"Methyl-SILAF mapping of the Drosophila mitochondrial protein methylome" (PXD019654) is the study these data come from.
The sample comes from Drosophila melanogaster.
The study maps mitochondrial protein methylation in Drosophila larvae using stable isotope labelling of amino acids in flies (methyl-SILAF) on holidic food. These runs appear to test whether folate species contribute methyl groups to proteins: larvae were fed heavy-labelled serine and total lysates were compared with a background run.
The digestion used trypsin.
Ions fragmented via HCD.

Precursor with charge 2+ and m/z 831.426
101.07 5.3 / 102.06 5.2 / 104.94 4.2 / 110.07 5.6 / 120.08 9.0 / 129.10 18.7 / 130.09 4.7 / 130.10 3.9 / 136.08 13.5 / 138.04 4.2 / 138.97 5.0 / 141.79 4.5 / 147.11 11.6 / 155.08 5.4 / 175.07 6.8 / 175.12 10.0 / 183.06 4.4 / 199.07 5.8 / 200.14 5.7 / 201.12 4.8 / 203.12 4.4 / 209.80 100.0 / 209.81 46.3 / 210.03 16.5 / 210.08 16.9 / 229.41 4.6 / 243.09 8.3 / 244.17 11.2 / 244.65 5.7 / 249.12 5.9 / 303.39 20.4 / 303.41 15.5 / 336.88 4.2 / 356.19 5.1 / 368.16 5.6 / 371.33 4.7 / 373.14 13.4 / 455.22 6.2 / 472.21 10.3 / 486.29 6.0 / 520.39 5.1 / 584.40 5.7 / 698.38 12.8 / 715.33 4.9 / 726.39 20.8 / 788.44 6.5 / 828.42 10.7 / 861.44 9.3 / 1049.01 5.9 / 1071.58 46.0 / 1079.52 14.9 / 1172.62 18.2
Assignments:
147.11 y1 +K
244.17 y2 +P
486.29 y4 +EL
698.38 y6 +PD
861.44 y7 +Y
1071.58 y9 +PI
1172.62 y10 +T
175.07 b2 +SS
129.10 y1-H2O
130.09 y1-NH3
373.14 b4-H2O
472.21 b5-H2O
455.22 int PDEL
715.33 int PIYPDE
102.06 E immonium
136.08 Y immonium
Likeliest peptide: SSESVTPIYPDELPK
Match probability: 0.90
PTMs: none; Intensity explained: 33%; Precursor neutral mass: 1660.837 Da